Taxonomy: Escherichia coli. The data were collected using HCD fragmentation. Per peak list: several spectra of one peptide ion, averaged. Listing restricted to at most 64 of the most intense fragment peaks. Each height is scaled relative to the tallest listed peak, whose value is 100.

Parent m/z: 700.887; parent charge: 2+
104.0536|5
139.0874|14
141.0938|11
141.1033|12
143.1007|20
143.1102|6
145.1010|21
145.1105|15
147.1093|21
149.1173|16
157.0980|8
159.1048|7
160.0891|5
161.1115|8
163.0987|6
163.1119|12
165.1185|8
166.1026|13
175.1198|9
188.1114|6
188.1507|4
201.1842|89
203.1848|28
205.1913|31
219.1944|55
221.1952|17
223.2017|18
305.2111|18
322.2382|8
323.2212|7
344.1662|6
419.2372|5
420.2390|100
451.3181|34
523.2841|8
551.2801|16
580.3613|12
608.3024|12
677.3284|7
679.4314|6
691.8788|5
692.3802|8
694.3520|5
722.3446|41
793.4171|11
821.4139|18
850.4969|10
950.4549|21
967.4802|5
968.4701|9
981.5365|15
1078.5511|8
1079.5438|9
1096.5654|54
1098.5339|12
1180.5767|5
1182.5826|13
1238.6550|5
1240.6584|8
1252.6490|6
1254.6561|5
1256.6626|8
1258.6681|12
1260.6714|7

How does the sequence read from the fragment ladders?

The 2+ precursor at m/z 700.887 corresponds to a neutral mass of 1399.759 Da.

The y-ion series, read from the C-terminus, with a start of 19.018 (water plus a proton):
y1 451.3181: +432.3003 = K(+304.21)
y2 580.3613: +129.0432 = E
y3 679.4314: +99.0701 = V
y5 850.4969: +171.0655 = a gap that may be G + N (this step gives no order)
y6 981.5365: +131.0396 = M
Subtracting the last y ion from MH+: 419.23 = D with the terminal +304.21

Starting from a proton (1.007), the b series reads from the N-terminus:
b1 420.2390: +419.2317 = D with the terminal +304.21
b2 551.2801: +131.0411 = M
b3 608.3024: +57.0223 = G
b4 722.3446: +114.0422 = N
b5 821.4139: +99.0693 = V
b6 950.4549: +129.0410 = E
Whole peptide (MH+, less water) minus the last b ion: 432.30 = K(+304.21)

Peptide: [iTRAQ8plex]-DMGNVEK[iTRAQ8plex] | calculated mass: 1399.759 Da.

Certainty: very high
Annotation: 451.3181: y1; 580.3613: y2; 679.4314: y3; 850.4969: y5; 981.5365: y6; 420.2390: b1; 551.2801: b2; 608.3024: b3; 722.3446: b4; 821.4139: b5; 950.4549: b6; 523.2841: a2; 694.3520: a4; 793.4171: a5; 691.8788: precursor-H2O(2+); 692.3802: precursor-NH3(2+); 104.0536: imm. M; 305.2111: whole tag